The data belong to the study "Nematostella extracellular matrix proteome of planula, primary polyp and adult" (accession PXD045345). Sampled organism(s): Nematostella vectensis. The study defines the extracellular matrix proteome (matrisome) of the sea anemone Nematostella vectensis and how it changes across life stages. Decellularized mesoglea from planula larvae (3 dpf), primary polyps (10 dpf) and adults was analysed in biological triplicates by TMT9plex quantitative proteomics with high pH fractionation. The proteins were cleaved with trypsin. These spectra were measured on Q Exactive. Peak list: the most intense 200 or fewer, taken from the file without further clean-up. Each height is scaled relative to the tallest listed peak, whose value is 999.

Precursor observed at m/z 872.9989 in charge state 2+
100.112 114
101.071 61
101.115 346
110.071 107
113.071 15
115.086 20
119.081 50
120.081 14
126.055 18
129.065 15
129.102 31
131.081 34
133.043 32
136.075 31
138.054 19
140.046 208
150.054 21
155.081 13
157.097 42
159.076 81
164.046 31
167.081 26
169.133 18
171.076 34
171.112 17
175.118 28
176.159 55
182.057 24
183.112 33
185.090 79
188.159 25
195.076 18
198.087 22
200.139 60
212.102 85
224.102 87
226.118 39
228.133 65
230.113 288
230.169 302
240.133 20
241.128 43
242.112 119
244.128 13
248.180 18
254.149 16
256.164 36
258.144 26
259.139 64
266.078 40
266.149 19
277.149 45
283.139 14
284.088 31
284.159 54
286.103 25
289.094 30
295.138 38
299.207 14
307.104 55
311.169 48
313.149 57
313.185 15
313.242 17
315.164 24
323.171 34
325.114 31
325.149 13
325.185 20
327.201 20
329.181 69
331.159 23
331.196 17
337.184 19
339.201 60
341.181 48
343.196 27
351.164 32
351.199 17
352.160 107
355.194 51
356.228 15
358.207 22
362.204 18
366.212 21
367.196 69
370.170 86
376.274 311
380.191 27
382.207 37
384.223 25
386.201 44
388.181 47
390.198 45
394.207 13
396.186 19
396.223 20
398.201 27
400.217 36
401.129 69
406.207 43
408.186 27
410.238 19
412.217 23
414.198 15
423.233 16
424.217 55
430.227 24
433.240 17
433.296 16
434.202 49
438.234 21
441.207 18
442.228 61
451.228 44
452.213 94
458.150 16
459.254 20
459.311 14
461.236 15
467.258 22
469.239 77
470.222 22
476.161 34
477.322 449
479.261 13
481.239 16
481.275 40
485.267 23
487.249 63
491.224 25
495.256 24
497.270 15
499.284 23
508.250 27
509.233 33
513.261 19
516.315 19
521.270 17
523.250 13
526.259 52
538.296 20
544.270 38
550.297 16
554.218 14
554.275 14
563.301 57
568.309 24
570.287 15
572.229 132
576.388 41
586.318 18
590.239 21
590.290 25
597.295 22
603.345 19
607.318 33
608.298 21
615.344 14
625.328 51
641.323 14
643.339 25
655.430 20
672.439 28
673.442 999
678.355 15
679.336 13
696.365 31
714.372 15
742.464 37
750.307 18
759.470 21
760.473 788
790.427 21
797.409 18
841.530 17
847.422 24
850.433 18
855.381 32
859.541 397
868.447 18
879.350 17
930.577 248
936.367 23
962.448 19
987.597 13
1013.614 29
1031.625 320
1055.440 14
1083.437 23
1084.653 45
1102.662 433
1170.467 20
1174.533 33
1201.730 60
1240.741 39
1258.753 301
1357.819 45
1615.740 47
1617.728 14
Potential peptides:
  GTTQVGVATAVSPVTK(tmt)	fairly high
Elemental formula: C73[13C]4H134N19[15N]O25
Monoisotopic mass: 1743.9934 Da
Mass error: -5.8 ppm
Matched intensity: 61%
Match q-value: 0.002
Protein: SCP domain-containing protein (NEMVEDRAFT_v1g79411, A7RF72)
Protein positions: 113-128
Fragment assignments: 101.071 Q immonium | 129.102 int. VG-CO | 157.097 int. VG | 159.076 b2 | 167.081 int. SP-H2O | 171.112 int. VA | 185.090 int. SP | 200.139 int. QV-CO | 212.102 int. TQ-H2O | 226.118 int. ATA-H2O | 228.133 int. QV | 230.113 int. TQ | 230.169 intact tag | 240.133 int. AVS-H2O | 242.112 b3-H2O | 244.128 int. ATA | 256.164 int. VGV | 258.144 int. AVS | 266.149 int. VSP-H2O | 284.159 int. VSP | 311.169 int. TQV-H2O | 313.149 int. TTQ-H2O | 327.201 int. VGVA | 329.181 int. TQV | 331.159 int. TTQ | 343.196 int. VATA | 355.194 int. AVSP | 370.170 b4-H2O | 376.274 y1 | 384.223 int. QVGV | 386.201 int. TQVG | 388.181 b4 | 430.227 int. TTQV | 459.254 a5 | 459.311 y2-H2O | 469.239 b5-H2O | 470.222 b5-NH3 | 477.322 y2 | 487.249 b5 | 516.315 y8²⁺ | 526.259 b6-H2O | 544.270 b6 | 576.388 y3 | 615.344 a7 | 625.328 b7-H2O | 643.339 b7 | 655.430 y4-H2O | 673.442 y4 | 696.365 b8-H2O | 714.372 b8 | 742.464 y5-H2O | 760.473 y5 | 797.409 b9-H2O | 841.530 y6-H2O | 859.541 y6 | 868.447 b10-H2O | 930.577 y7 | 1013.614 y8-H2O | 1031.625 y8 | 1084.653 y9-H2O | 1102.662 y9 | 1201.730 y10 | 1240.741 y11-H2O | 1258.753 y11 | 1357.819 y12